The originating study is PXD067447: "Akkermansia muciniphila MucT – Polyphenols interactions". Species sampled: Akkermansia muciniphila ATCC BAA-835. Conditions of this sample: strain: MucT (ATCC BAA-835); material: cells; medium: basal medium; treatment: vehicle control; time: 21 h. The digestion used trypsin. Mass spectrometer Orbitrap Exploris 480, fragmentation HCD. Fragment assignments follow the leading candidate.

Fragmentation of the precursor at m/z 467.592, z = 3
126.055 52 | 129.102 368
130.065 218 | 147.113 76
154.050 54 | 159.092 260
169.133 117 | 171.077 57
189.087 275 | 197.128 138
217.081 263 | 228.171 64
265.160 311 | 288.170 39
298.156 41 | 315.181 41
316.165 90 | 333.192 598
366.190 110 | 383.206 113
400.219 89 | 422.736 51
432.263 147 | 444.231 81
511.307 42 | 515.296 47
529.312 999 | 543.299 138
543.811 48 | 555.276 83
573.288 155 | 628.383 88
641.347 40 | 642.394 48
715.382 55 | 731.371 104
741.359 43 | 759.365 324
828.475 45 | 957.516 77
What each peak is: 147.113 y1 +K, 333.192 y2 +W, 432.263 y3 +V, 529.312 y4 +P, 265.160 y4++, 642.394 y5 +L, 828.475 y6 +W, 957.516 y7 +E, 217.081 b2 +SE, 573.288 b5 +VKE, 759.365 b6 +W, 129.102 y1-H2O, 315.181 y2-H2O, 316.165 y2-NH3, 555.276 b5-H2O, 741.359 b6-H2O, 189.087 a2, 731.371 a6, 169.133 int(PV-CO), 197.128 int(PV), 228.171 int(VK), 383.206 int(PVW), 159.092 immonium W
Sequence: SEVKEWLPVWK, confident
Modifications: none
Formula: C68H101N15O17
Matched intensity: 79%
Backbone bonds with an ion: 8 of 10
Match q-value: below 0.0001
Protein match: Glycosyl hydrolase family 98 putative carbohydrate binding module (Amuc_1438, B2UKY7)
Position in protein: 469-479
Measured neutral mass: 1399.754 Da